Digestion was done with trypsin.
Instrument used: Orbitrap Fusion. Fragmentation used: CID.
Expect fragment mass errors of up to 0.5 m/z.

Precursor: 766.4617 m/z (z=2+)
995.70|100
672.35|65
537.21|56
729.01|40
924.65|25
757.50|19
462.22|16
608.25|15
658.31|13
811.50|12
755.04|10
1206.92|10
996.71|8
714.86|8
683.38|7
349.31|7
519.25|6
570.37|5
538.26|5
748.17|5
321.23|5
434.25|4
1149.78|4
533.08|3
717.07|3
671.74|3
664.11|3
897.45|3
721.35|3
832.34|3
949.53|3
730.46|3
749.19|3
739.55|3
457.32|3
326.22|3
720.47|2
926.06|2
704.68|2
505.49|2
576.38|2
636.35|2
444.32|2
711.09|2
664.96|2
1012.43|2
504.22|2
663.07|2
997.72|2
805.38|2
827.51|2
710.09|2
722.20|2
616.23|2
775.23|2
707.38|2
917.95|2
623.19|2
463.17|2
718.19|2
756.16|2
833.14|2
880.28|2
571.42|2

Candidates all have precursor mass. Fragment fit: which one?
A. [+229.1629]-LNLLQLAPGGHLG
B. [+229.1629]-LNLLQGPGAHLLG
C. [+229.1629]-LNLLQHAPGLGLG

The answer is A. b and y ions matched to peaks: 14 for A, 10 for B and 8 for C.

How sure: 99%
Peak labels:
- y3, 326.22
- b2, 457.32
- y6, 537.21
- b3, 570.37
- b3 iso1, 571.42
- y7, 608.25
- b11²⁺, 672.35
- b4, 683.38
- y8, 721.35
- b12²⁺, 729.01
- precursor-H2O²⁺, 757.50
- b5, 811.50
- y9-NH3, 832.34
- y9-NH3 iso1, 833.14
- b6, 924.65
- b7, 995.70
- b7 iso1, 996.71
- b9, 1149.78
- b10, 1206.92